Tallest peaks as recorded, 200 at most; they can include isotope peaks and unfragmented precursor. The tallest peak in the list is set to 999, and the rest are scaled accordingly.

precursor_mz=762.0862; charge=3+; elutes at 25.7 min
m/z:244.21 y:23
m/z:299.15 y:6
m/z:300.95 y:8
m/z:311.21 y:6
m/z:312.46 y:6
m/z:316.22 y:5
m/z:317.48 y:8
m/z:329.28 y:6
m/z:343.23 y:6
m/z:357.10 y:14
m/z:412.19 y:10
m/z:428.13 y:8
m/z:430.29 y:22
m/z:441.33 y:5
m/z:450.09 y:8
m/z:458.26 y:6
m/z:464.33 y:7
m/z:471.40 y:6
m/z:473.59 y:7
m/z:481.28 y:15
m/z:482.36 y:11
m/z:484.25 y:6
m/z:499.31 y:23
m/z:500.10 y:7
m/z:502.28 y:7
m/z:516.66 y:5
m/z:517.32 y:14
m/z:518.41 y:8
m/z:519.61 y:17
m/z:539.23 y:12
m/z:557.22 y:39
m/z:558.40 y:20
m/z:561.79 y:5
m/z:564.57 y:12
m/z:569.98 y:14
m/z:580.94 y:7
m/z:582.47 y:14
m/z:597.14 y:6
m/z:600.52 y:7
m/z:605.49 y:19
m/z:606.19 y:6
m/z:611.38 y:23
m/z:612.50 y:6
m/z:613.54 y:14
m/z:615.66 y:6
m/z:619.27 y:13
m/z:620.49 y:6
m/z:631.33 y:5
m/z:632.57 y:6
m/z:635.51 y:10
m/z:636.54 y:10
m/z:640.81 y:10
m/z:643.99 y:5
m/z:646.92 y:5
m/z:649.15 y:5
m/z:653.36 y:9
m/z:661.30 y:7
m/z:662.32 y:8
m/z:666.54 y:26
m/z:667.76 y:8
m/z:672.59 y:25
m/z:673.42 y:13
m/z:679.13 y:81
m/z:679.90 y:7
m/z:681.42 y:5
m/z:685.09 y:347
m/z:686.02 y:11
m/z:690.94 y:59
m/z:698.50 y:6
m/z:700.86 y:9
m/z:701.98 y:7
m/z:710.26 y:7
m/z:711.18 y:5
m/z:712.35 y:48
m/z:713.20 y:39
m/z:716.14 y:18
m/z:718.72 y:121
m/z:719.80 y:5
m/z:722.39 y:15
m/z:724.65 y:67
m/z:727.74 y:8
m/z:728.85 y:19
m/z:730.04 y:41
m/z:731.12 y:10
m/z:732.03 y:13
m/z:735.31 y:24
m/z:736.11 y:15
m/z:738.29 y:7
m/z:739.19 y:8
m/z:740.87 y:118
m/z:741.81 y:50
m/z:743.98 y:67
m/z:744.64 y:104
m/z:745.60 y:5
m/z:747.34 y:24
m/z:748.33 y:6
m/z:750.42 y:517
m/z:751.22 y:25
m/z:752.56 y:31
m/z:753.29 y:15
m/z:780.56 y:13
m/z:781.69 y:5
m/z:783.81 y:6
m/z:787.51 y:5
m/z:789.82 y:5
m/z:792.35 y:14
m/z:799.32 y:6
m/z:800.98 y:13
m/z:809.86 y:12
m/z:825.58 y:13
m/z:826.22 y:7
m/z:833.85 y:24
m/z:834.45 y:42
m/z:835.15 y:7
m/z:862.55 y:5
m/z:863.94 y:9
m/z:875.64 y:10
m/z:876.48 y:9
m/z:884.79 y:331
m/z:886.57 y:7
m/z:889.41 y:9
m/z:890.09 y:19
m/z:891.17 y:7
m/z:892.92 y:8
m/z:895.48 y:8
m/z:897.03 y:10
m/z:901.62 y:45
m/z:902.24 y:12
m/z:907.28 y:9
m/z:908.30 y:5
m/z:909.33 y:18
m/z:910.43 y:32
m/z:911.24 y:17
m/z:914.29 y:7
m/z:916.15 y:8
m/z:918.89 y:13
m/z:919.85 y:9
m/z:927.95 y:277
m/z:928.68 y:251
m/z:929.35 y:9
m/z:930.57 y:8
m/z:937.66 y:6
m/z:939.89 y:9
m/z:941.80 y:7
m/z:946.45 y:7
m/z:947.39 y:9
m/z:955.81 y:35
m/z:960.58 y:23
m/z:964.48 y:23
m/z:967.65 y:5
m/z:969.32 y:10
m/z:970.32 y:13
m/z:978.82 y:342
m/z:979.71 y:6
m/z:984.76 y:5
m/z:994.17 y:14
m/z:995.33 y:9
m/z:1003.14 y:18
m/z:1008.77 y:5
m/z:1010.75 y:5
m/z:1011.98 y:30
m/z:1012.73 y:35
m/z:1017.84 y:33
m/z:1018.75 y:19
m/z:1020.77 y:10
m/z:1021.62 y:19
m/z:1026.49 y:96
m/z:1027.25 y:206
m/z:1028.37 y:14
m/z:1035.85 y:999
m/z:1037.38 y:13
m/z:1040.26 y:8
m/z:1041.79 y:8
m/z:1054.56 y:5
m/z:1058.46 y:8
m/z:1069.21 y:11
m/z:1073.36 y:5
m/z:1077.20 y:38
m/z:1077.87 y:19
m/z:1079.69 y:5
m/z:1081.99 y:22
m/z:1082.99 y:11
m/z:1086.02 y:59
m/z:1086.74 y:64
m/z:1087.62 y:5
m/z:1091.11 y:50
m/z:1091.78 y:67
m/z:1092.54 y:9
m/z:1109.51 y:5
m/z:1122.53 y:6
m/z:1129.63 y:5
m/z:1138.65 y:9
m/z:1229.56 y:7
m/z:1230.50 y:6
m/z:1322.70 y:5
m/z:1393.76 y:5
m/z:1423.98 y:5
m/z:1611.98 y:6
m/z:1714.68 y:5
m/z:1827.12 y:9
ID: LTNTSTQDTLATKENPIVIPK
Match probability: 99%
Source protein: Elongation factor G (fusA_1, A0A136WF04) | Precursor neutral mass: 2283.237 Da | Order not shown by the fragments: Q7-D8, T9-N15, P16-V18, P20-K21
Labelled peaks:
244.21 → y2+
666.54 → y6+
712.35 → y13++
834.45 → y15++
884.79 → y16++
927.95 → y17++
978.82 → y18++
1035.85 → y19++
690.94 → y19+++
1086.02 → y20++
724.65 → y20+++
430.29 → b4+
964.48 → b18++
1026.49 → y19-H2O++
1077.20 → y20-H2O++
499.31 → b5-H2O+
679.13 → b13-H2O++
743.98 → b14-H2O++
1011.98 → b19-H2O++
685.09 → y19-H2O+++ or y19-NH3+++
718.72 → y20-H2O+++ or y20-NH3+++

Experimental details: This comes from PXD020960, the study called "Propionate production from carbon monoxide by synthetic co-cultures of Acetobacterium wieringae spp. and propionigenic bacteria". Species in the dataset: Acetobacterium wieringae and Anaerotignum neopropionicum DSM 3847. Protein cleavage by trypsin. The measurements used LTQ Orbitrap as the mass spectrometer and CID for fragmentation. Fragment masses are of low resolution, good to about 0.5 m/z.